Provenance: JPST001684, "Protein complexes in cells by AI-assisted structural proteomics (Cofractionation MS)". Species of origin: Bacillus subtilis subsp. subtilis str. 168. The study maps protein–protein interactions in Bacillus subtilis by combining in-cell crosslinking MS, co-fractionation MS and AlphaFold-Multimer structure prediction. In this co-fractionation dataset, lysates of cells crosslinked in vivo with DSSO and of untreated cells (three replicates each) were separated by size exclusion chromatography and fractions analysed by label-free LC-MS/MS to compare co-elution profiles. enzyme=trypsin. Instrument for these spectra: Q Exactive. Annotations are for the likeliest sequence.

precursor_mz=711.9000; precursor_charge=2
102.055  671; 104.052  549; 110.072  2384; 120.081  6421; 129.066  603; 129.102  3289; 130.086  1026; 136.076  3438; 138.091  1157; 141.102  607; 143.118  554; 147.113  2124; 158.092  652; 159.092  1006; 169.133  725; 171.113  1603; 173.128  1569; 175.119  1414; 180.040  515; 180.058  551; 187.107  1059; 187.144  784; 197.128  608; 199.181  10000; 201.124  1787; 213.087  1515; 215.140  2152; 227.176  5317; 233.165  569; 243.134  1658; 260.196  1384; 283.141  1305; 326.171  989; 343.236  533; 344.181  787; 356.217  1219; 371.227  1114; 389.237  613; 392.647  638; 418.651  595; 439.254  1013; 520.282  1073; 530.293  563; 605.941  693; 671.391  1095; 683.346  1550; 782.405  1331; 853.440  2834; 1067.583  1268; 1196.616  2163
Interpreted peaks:
147.113	y1+
260.196	y2+
389.237	y3+
520.282	y4+
683.346	y5+
782.405	y6+
853.440	y7+
1067.583	y9+
1196.616	y10+
227.176	b2+
356.217	b3+
129.102	y1-H2O+
130.086	y1-NH3+
371.227	y3-H2O+
439.254	b4-H2O+
199.181	a2+
143.118	int AV-CO
171.113	int AV
187.144	int TI-CO
197.128	int TI-H2O
215.140	int TI
243.134	int LE
326.171	int LET-H2O
344.181	int LET
102.055	imm(E)
104.052	imm(M)
136.076	imm(Y)
Match: LLETIAVYMELK, 0.99
Mods: none
Chemical formula: C66H111N13O19S
Calculated monoisotopic mass: 1421.7840 Da
Precursor error: +1.0 ppm
Bond coverage: 9 of 11
Protein's organism: Bacillus subtilis